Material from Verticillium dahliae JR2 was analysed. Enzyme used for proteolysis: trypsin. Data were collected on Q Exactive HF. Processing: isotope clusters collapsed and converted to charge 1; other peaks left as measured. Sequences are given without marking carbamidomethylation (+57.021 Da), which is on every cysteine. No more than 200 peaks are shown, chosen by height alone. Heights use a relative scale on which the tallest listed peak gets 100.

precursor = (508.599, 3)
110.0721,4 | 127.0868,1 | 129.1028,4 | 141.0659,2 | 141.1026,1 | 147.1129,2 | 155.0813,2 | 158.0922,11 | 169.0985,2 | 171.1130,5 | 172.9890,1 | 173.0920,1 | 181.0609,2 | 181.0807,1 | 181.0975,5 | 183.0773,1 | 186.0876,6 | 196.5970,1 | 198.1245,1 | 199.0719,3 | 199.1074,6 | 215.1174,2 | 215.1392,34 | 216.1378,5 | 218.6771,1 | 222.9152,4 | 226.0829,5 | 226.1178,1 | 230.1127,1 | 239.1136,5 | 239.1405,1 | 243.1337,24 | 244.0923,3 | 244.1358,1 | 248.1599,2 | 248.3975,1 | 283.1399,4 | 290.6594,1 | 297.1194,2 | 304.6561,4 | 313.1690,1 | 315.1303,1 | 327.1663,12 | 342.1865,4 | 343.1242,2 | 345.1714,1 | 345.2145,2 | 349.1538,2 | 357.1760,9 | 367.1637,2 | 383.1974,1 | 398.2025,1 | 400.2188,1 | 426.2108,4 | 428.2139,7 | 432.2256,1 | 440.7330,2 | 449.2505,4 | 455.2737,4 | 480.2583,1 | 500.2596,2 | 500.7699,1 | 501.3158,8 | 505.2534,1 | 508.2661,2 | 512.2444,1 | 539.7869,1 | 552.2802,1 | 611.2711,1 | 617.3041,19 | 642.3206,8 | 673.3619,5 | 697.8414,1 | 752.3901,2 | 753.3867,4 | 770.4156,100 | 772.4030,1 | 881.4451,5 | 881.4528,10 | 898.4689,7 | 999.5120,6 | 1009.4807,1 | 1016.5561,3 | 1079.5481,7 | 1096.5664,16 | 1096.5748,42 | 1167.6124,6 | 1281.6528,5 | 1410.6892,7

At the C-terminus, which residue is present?
K, lysine.

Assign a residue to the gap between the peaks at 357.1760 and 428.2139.
They sit 71.0379 apart, and that matches alanine (A) (residue mass 71.0371).

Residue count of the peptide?
A total of 14 residues.

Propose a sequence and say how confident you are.
IENAPTQPGDRPTK (very high)

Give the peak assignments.
770.4156 (y7), 1096.5748 (y10), 215.1392 (a2), 243.1337 (b2), 327.1663 (int(PTQ)), 158.0922 (int(NA-28)), 357.1760 (b3), 501.3158 (y4), 898.4689 (y8), 428.2139 (b4), 1079.5481 (y10-17), 1410.6892 (y13), 1167.6124 (y11), 186.0876 (int(NA)), 199.1074 (int(PT)), 999.5120 (y9), 673.3619 (y6), 881.4451 (y8-17), 1281.6528 (y12), 181.0975 (int(PT-18)), 171.1130 (int(PT-28)), 226.0829 (int(EN-18)), 283.1399 (int(NAP)), 129.1028 (y1-18), 426.2108 (int(PGDR)), 753.3867 (y7-17), 244.0923 (int(EN)), 440.7330 (y8-18(2+)), 155.0813 (int(PG)), 345.2145 (y3), 248.1599 (y2), 147.1129 (y1), 297.1194 (int(ENA-18)), 169.0985 (int(AP)), 500.2596 (y9(2+)), 315.1303 (int(ENA)), 141.1026 (int(AP-28)), 230.1127 (int(TQ)), 398.2025 (int(APTQ)), 539.7869 (y10-18(2+)), 244.1358 (b2+i), 226.1178 (int(QP)), 400.2188 (a4), 198.1245 (int(QP-28)), 127.0868 (int(PG-28))

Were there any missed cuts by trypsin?
None.

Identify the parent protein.
Peptidyl-prolyl cis-trans isomerase (BJF96_g1424, A0AA44WQ69), residues 174 to 187 (shared; other genes: 1).